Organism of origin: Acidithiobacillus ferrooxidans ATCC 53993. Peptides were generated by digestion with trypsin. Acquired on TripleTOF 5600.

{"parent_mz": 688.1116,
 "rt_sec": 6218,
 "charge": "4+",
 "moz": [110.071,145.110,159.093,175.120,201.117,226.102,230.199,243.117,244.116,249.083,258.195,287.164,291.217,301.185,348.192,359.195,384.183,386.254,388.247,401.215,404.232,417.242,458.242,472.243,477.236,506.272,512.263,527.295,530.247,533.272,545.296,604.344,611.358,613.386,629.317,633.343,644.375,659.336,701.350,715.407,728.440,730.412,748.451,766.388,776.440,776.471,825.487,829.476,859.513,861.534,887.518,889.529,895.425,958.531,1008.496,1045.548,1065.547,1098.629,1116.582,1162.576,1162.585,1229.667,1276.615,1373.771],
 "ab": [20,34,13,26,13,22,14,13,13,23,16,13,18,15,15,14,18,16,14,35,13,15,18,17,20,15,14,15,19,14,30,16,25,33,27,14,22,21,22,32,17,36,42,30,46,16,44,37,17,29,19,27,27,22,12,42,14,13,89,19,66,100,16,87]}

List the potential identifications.
(itraq4)-RQIAYLVNQGWNPGIEHVEPER
Estimated probability: 99%

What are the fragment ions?
110.07 H immonium | 145.11 whole tag | 159.09 W immonium | 175.12 y1 | 348.19 internal IAY | 384.18 y3-NH3 | 401.22 y3 | 530.25 y4 | 533.27 y9(2+) | 613.39 b4 | 629.32 y5 | 644.38 b10(2+) | 748.45 a5 | 766.39 y6 | 776.44 b5 | 889.53 b6 | 895.43 y7 | 1008.50 y8 | 1065.55 y9 | 1162.59 y10 | 1276.62 y11
Probable second peptide in the scan: (itraq4)-LASEVALELER, 2+, precursor 687.39. Ions: 417.24 y3 | 715.41 b6 | 730.41 y6 | 829.48 y7 | 1045.55 y9 | 1116.58 y10